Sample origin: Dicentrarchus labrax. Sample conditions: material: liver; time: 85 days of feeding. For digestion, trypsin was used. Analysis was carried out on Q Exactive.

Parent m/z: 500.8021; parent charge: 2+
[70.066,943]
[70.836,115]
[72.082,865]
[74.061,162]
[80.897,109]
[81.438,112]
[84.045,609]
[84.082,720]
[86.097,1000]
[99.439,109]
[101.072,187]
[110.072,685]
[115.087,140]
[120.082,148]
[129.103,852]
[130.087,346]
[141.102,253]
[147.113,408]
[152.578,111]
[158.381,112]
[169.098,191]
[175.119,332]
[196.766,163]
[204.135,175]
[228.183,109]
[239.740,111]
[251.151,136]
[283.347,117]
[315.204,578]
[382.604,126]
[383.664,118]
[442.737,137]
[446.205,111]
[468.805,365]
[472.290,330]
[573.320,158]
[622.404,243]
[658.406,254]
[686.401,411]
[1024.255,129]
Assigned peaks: 70.07 [immonium P], 72.08 [immonium V], 84.08 [immonium K-17], 86.10 [immonium L/I], 129.10 [y1-18], 130.09 [y1-17], 147.11 [y1], 228.18 [a2], 315.20 [y3], 468.81 [precursor-64^2], 573.32 [b5], 622.40 [b6-64], 658.41 [a6], 686.40 [b6]
Sequence: RVM(+15.99)GLLPAK [highly likely, 90%]
Theoretical neutral mass: 999.5899 Da
Mass error: -0.3 ppm
Matched intensity: 59%
Cleavages seen: 3 of 8
Precursor neutral mass: 999.590 Da